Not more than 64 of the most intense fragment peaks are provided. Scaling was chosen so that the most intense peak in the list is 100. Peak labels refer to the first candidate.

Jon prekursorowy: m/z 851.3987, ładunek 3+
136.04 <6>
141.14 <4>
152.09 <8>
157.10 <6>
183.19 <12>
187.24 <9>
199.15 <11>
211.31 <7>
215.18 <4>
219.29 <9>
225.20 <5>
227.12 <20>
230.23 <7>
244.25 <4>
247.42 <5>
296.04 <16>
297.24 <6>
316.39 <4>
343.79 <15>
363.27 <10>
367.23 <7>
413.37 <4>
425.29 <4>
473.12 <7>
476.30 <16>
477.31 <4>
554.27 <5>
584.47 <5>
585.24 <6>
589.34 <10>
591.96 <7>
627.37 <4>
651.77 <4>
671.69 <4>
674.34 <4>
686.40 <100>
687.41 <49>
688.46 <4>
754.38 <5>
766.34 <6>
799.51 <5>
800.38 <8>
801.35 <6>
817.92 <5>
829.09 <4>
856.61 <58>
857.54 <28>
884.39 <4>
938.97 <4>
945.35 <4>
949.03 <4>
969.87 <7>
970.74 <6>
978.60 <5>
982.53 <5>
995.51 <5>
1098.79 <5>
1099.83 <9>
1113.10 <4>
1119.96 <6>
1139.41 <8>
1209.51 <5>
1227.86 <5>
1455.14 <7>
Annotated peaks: 363.27 y3, 476.30 y4, 589.34 y5, 686.40 y6, 343.79 y6++, 799.51 y7, 856.61 y8, 1098.79 y10, 1227.86 y11, 473.12 b4, 800.38 b7, 1139.41 b10, 982.53 b18++, 157.10 y1-H2O, 219.29 a2, 477.31 y4 iso1, 687.41 y6 iso1, 857.54 y8 iso1
Top candidate: VFPEPTES(ph)GDEGEELGLPLLSTR - fairly high; VFPEPT(ph)ESGDEGEELGLPLLSTR - very low
The peaks do not settle the modification site.
Mods: phosphorylation on S8
Elemental formula: C108H171N26O43P
Calculated monoisotopic mass: 2551.1731 Da
Protein match: Telomerase Cajal body protein 1 (WRAP53, Q9BUR4)
Protein positions: 484-506
Protein's organism: Homo sapiens
Neutral mass: 2551.174 Da

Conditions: The sample analysed here came from Homo sapiens. Experimental condition: material: fresh frozen brain tissue; clinical group: glioblastoma multiforme. Instrument of acquisition: Orbitrap Fusion Lumos. Expect fragment mass errors of up to 0.5 m/z.